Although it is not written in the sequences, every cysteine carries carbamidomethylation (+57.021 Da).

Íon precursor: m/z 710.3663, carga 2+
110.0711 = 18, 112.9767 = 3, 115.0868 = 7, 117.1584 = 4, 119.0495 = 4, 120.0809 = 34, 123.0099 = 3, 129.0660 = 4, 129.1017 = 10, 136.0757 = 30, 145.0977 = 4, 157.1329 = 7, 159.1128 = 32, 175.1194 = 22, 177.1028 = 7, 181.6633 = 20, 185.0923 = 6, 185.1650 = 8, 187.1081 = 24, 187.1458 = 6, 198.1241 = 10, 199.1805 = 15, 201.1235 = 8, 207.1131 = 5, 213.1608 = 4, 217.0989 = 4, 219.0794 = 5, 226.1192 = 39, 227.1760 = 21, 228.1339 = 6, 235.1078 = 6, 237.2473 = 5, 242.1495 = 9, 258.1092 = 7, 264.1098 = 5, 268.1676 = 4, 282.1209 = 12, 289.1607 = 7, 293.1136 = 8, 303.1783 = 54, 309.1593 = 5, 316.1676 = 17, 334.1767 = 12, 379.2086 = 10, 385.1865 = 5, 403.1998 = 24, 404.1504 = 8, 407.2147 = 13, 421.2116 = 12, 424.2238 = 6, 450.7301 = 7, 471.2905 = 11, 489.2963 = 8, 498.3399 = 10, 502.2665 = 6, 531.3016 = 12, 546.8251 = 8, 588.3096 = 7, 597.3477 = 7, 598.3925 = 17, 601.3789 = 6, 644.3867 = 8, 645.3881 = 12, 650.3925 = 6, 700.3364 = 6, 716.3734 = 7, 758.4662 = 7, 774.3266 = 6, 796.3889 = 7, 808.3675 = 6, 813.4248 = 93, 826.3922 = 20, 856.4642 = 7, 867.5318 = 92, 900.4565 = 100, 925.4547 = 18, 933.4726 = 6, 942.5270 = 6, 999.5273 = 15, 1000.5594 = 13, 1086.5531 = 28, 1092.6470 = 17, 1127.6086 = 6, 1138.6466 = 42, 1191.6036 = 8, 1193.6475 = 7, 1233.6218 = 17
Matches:
* SVFSVSPGALGDQR (very high)
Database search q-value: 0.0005
Protein match: Coproheme decarboxylase (chdC, P9WL45)
Residues: 19-32
Termini: one end was not made by the enzyme
Assigned peaks: imm(F) 120.0809 | int(GA) 129.0660 | a2 159.1128 | y1 175.1194 | int(SP) 185.0923 | b2 187.1081 | int(FS-CO) 207.1131 | int(FS-H2O) 217.0989 | int(PGA) 226.1192 | int(FS) 235.1078 | int(GAL) 242.1495 | y2 303.1783 | b3-H2O 316.1676 | b3 334.1767 | b4-H2O 403.1998 | y8++ 407.2147 | b4 421.2116 | y9++ 450.7301 | b5-H2O 502.2665 | y5 588.3096 | y7 716.3734 | y8-NH3 796.3889 | y8 813.4248 | y9 900.4565 | y10 999.5273 | y11 1086.5531 | y12 1233.6218

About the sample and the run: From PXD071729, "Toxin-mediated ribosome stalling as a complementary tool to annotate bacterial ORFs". Species sampled: Mycobacterium tuberculosis H37Rv. Proteolytic enzyme: trypsin. The data come from Orbitrap Eclipse.